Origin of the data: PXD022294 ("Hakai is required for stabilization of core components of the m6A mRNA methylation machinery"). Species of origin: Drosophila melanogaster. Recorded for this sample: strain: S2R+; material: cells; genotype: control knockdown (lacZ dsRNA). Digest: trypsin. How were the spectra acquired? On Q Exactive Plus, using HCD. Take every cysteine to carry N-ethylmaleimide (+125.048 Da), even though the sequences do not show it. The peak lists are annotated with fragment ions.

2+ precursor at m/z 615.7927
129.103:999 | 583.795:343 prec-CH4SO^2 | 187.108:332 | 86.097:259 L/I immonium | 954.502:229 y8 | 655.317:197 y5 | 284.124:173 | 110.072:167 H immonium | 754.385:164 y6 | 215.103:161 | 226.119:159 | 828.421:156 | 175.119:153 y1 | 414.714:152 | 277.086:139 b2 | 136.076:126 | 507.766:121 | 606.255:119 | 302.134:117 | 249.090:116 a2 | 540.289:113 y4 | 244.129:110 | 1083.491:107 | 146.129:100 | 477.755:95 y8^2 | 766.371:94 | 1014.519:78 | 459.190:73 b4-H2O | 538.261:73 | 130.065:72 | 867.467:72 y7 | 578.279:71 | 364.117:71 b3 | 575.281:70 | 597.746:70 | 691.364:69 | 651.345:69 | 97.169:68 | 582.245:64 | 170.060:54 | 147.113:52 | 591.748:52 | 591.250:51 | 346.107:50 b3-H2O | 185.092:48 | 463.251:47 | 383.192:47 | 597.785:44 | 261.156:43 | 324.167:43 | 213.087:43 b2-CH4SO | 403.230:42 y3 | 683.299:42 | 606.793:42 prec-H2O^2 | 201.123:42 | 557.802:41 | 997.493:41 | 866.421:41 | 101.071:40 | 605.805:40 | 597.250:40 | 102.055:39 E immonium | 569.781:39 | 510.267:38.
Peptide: M[Oxidation]ESLVDHVER
Match confidence: firm
Alternatives: none
Elemental formula: C50H83N15O19S
Theoretical neutral mass: 1229.5710 Da
Bonds covered: 7 of 9